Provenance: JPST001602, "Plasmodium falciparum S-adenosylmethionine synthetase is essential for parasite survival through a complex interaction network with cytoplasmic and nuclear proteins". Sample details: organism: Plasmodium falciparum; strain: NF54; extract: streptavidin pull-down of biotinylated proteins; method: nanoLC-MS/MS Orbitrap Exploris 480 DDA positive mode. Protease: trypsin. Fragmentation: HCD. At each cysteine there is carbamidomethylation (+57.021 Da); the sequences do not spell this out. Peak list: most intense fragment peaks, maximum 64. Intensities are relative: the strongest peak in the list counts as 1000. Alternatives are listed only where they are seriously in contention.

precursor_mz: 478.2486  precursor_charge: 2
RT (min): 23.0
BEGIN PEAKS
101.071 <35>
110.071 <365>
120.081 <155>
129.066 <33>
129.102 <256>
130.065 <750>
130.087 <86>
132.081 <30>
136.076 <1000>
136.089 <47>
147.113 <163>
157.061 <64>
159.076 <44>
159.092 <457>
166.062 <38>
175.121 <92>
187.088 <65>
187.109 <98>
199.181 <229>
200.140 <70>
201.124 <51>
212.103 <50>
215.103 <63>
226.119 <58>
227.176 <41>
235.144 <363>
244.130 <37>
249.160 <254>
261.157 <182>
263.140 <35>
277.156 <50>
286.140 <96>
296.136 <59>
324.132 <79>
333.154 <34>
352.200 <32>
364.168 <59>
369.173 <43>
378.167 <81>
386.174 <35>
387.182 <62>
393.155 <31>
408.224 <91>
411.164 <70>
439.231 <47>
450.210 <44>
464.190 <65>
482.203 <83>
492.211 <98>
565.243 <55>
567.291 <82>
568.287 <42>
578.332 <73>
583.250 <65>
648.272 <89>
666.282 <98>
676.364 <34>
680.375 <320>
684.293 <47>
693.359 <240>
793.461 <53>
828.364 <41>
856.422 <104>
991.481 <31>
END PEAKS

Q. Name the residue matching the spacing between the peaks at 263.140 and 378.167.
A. The difference is 115.027, which corresponds to aspartate (D), residue mass 115.027.

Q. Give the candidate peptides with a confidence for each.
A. VYDVAFNK 0.99

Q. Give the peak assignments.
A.
  147.113 y1
  261.157 y2
  408.224 y3
  578.332 y5
  693.359 y6
  856.422 y7
  263.140 b2
  378.167 b3
  129.102 y1-H2O
  130.087 y1-NH3
  244.130 y2-NH3
  235.144 a2
  286.140 int(DVA)
  120.081 imm(F)
  136.076 imm(Y)

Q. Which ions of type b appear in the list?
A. b2 and b3.